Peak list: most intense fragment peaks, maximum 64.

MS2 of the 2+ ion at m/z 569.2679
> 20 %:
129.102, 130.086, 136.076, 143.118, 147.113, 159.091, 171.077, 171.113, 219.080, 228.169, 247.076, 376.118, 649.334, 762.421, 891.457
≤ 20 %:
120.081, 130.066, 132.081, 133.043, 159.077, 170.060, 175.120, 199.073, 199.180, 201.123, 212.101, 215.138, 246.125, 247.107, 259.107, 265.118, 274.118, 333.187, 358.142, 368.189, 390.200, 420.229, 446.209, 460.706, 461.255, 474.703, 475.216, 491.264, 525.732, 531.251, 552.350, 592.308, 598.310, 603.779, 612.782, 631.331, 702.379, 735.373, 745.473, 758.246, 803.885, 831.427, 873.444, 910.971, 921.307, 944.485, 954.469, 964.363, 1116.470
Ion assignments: y1 = 147.113, y3 = 420.229, y4 = 491.264, y5 = 592.308, y6 = 649.334, y7 = 762.421, y8 = 891.457, b2 = 247.076, b3 = 376.118, y1-H2O = 129.102, y1-NH3 = 130.086, y6-H2O = 631.331, y8-H2O = 873.444, a2 = 219.080, internal LG-CO = 143.118, internal GT = 159.077, internal LG = 171.113, internal TAC(+57.02)L = 446.209, imm(C(cam)) = 133.043
Candidate peptides:
* DMELGTAC(+57.02)LK, 99%
Modifications: carbamidomethylation on C8; Precursor mass error: +0.6 ppm; Backbone bonds with an ion: 7 of 9

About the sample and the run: Species sampled: Equus caballus. Sample conditions: material: spermatozoa (semen pellet). Digestion enzyme: trypsin. Instrument: Q Exactive HF, HCD.